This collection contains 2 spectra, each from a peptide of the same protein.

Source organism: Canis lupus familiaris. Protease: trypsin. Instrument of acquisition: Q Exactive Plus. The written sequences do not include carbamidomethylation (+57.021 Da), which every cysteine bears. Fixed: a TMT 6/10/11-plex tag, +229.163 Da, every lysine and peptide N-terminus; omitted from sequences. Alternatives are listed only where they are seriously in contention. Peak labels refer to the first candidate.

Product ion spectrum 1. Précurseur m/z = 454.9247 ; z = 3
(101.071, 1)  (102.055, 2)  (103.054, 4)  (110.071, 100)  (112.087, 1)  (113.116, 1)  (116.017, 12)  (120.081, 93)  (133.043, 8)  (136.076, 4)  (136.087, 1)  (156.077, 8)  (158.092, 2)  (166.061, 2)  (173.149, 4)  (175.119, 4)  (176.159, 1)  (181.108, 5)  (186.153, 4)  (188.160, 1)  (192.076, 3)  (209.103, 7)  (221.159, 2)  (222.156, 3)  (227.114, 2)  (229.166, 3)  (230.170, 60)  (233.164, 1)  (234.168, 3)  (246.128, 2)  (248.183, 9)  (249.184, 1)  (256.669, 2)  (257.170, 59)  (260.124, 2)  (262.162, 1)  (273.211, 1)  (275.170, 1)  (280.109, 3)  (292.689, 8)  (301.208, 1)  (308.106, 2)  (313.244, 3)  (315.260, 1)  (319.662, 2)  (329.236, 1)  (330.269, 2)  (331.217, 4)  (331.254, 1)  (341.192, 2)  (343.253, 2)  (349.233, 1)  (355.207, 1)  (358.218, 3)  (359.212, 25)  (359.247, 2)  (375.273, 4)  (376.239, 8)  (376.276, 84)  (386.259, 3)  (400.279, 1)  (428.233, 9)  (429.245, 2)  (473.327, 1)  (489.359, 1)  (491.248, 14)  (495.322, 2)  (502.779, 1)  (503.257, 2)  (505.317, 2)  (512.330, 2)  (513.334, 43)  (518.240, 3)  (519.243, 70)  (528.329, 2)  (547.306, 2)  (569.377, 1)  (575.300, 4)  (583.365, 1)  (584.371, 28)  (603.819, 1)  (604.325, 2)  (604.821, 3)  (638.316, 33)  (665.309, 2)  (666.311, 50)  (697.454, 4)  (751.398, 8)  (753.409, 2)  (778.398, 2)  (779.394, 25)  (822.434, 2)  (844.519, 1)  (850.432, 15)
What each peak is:
imm E 102.055
imm H 110.071
imm F 120.081
imm C(cam) 133.043
internal AH-CO 181.108
internal AH 209.103
intact tag 230.170
y2++ 257.170
internal CF-CO 280.109
y3++ 292.689
internal CF 308.106
a1 331.217
y4++ 349.233
b1 359.212
y1-NH3 359.247
y1 376.276
a2 491.248
y2-H2O 495.322
y6++ 502.779
y2 513.334
b2 519.243
y3 584.371
a3 638.316
b3 666.311
y4 697.454
a4 751.398
b4 779.394
a5 822.434
y5 844.519
b5 850.432
ID: ECFLAHK
Confidence: 0.99
Could also be: -

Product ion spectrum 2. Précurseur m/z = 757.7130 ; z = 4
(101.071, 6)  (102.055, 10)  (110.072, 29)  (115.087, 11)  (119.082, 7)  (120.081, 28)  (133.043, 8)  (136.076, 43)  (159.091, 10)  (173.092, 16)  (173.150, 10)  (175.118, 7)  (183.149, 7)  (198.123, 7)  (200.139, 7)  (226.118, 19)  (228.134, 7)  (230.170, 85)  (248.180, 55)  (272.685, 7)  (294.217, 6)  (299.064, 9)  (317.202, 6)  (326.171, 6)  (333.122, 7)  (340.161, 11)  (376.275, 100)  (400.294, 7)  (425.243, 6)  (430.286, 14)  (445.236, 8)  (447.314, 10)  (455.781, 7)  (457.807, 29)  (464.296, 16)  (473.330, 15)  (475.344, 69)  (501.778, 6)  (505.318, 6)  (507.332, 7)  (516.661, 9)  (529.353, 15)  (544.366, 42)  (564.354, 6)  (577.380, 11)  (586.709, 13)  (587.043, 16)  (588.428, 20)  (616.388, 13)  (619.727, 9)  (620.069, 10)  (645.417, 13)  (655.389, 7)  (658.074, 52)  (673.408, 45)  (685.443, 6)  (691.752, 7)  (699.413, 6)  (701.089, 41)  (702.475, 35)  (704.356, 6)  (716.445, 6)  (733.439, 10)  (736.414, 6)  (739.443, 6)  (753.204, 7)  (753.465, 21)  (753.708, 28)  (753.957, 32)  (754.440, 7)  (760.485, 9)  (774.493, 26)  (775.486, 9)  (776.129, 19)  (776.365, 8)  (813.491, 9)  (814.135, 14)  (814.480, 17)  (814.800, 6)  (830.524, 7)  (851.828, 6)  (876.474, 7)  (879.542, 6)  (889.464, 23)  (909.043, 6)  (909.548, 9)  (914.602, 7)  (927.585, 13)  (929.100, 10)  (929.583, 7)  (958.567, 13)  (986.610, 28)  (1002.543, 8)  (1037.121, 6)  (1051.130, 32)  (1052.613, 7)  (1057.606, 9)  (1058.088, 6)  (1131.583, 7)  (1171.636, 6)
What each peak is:
imm Q 101.071
imm E 102.055
imm F 120.081
internal PQ-CO 198.123
internal NL-CO 200.139
internal PQ 226.118
internal NL 228.134
intact tag 230.170
b1++ 294.217
internal PQN 340.161
y1 376.275
b3++ 400.294
y6-NH3++ 455.781
b4++ 457.807
y6++ 464.296
y2 475.344
b7+++ 516.661
b9+++ 586.709
b9+++ isotope 587.043
y3 588.428
b10+++ 619.727
b11+++ 658.074
y4-NH3 685.443
b12+++ 701.089
y4 702.475
b13+++ 733.439
prec-H2O++++ 753.204
prec-NH3++++ 753.465
b7++ 774.493
b14+++ 776.129
y5-NH3 813.491
b15+++ 814.135
y17+++ 814.480
y5 830.524
b16+++ 851.828
b4 914.602
y6 927.585
b10++ 929.100
b11++ 986.610
b12++ 1051.130
y14++ 1057.606
y8 1171.636
ID: KVLDEFKPLVDEPQNLVK
Confidence: 0.99
Could also be: -

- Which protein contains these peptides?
  Albumin (ALB, P49822).

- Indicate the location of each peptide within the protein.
  ECFLAHK (124-130), KVLDEFKPLVDEPQNLVK (396-413).

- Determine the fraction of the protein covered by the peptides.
  Covered: 25 of 608 residues = 4%.